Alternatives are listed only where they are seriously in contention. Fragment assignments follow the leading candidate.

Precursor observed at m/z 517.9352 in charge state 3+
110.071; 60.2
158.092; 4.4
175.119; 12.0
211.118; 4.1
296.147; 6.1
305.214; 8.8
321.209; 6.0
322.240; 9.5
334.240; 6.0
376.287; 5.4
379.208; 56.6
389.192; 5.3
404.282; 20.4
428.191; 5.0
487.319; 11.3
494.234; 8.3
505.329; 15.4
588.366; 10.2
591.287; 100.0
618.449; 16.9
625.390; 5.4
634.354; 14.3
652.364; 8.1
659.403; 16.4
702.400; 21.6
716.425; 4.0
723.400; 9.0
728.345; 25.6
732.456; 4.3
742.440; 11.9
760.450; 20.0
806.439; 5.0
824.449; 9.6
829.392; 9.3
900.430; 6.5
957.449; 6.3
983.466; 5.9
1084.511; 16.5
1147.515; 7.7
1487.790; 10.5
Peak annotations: 175.119 [y(1) +R], 379.208 [y(3) +GF], 494.234 [y(4) +D], 591.287 [y(5) +P], 296.147 [y(5)^2], 728.345 [y(6) +H], 829.392 [y(7) +T], 900.430 [y(8) +A], 404.282 [b(1) +[TMTpro]-V], 505.329 [b(2) +T], 652.364 [b(3) +M[Oxidation]], 723.400 [b(4) +A], 824.449 [b(5) +T], 158.092 [y(1)-17], 983.466 [y(9)-64], 1084.511 [y(10)-64], 487.319 [b(2)-18], 588.366 [b(3)-64], 634.354 [b(3)-18], 659.403 [b(4)-64], 760.450 [b(5)-64], 806.439 [b(5)-18], 376.287 [a(1)], 110.071 [immonium H], 305.214 [tag ion]
Best candidate: [TMTpro]-VTM[Oxidation]ATHPDGFR, 0.99
Formula: C61[13C]7H107N17[15N]2O20S
Theoretical neutral mass: 1550.7836 Da
Precursor mass error: +0.1 ppm
Intensity explained: 79%
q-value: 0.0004
Source protein: Aspartate dehydrogenase domain-containing protein (Aspdh, Q9DCQ2)
Residues: 152-162
Organism: Mus musculus

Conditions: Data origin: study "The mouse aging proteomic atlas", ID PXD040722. Sample source (organism): Mus musculus. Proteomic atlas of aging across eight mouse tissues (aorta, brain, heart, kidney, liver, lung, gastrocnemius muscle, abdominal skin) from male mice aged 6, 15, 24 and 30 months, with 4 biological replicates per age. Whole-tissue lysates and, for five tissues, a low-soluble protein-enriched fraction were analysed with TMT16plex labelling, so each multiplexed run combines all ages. Conditions of this sample: strain: C57BL/6J; genotype: wild type; mixed in run: ages 6, 15, 24 and 30 months. Protein cleavage by trypsin. Instrument of acquisition: Orbitrap Fusion Lumos.